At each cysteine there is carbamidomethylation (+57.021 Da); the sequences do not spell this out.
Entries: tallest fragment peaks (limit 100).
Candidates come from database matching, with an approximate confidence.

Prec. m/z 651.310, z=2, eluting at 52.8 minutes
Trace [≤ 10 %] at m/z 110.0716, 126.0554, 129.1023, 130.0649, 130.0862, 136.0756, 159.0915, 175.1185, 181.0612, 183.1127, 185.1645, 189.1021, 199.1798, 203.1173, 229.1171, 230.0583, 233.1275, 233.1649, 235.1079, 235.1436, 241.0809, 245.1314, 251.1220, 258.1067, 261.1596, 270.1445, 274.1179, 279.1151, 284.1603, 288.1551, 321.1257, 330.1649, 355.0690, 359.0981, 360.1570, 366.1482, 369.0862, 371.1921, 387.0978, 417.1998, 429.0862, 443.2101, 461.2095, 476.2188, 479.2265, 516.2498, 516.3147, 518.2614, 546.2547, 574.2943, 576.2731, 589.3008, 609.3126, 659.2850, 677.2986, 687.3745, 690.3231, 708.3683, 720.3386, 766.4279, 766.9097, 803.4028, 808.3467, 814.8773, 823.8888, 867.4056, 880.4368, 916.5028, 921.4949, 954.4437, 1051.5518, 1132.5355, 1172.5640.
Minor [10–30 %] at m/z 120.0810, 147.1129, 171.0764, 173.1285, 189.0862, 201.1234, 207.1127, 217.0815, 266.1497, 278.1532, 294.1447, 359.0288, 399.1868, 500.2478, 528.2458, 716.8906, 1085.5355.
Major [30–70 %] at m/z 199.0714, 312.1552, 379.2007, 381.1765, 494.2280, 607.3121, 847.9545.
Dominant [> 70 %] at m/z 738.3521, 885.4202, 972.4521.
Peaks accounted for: y1 = 147.11, y2 = 278.15, y3 = 379.20, y4 = 494.23, y5 = 607.31, y6 = 738.35, y7 = 885.42, y7(2+) = 443.21, y8 = 972.45, y9 = 1085.54, y10 = 1172.56, b2 = 217.08, b3 = 330.16, b4 = 417.20, y1-H2O = 129.10, y1-NH3 = 130.09, y4-H2O = 476.22, y5-H2O = 589.30, y6-H2O = 720.34, y7-H2O = 867.41, y8-H2O = 954.44, b2-H2O = 199.07, b3-H2O = 312.16, b4-H2O = 399.19, b5-H2O = 546.25, b6-H2O = 677.30, a2 = 189.09, int. SL-CO = 173.13, int. SL-H2O = 183.11, int. SL = 201.12, int. SF-CO = 207.11, int. ID = 229.12, int. SF = 235.11, int. MI = 245.13, int. FM-CO = 251.12, int. SLS-H2O = 270.14, int. FM = 279.12, int. SLS = 288.16, int. MID = 360.16, int. SFM = 366.15, int. MIDT = 461.21, Imm-F = 120.08
Best candidate: ESLSFMIDTMK
Probability: 99%
Could also be: nothing close
Calculated mass: 1300.6043 Da
Cleavages seen: 10 of 10
Species: Homo sapiens
Precursor neutral mass: 1300.605 Da
Order not shown by the fragments: none

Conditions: The sample was prepared from Homo sapiens. Enzyme: trypsin. The peptide ions were fragmented by HCD.